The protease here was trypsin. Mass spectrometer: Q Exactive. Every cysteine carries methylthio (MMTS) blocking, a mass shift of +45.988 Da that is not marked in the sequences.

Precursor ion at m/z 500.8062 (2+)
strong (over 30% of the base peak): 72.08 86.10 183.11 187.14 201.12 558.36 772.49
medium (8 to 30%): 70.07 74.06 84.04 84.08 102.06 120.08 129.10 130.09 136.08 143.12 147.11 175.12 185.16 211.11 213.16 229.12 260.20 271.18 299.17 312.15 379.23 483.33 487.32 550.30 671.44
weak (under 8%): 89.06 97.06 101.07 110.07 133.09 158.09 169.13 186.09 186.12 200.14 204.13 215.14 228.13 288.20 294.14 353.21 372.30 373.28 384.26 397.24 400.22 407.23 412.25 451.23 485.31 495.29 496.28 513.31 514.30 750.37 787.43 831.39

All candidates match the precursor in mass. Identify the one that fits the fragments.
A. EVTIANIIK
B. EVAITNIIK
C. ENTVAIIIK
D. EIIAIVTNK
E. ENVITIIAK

Result: A, EVTIANIIK. How many b and y ions match? 8 for A, 6 for B, 3 for C, 1 for D and 1 for E.

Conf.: 0.99
Identified fragments: 72.08 -> immonium V, 74.06 -> immonium T, 84.04 -> immonium E-H2O, 84.08 -> immonium K-NH3, 86.10 -> immonium L/I, 102.06 -> a1, 129.10 -> y1-H2O, 130.09 -> y1-NH3, 147.11 -> y1, 158.09 -> int AN-CO, 186.09 -> int AN, 187.14 -> int TI-CO, 200.14 -> int NI-CO, 201.12 -> a2, 211.11 -> b2-H2O, 215.14 -> int TI, 228.13 -> int NI, 229.12 -> b2, 260.20 -> y2, 299.17 -> int IAN, 312.15 -> b3-H2O, 373.28 -> y3, 400.22 -> int TIAN, 412.25 -> int IANI, 487.32 -> y4, 496.28 -> b5-H2O, 558.36 -> y5, 671.44 -> y6, 772.49 -> y7